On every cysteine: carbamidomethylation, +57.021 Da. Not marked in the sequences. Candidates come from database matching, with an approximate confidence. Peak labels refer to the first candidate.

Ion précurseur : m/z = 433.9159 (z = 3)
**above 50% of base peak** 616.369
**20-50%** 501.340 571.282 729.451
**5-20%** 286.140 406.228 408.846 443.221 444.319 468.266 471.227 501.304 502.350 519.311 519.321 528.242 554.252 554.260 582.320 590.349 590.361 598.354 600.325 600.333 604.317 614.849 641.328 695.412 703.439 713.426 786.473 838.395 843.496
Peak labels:
b_6++: 286.140
int KEQG: 443.221
y_4+: 444.319
y_5+: 501.340
b_6-NH3+: 554.260
b_6+: 571.282
y_6-H2O+: 598.354
y_12++: 614.849
y_6+: 616.369
y_7+: 729.451
y_8+: 786.473
b_9-H2O+: 838.395
y_9+: 843.496
Possible peptides:
* AKEQGGLDGLLAK - firm
Calculated monoisotopic mass: 1298.7194 Da
Error: +5.0 ppm
Intensity explained: 59%

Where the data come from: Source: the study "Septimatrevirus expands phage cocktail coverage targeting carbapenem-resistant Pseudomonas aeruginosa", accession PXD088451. Enzymatic digestion was performed using trypsin. Spectra from timsTOF HT.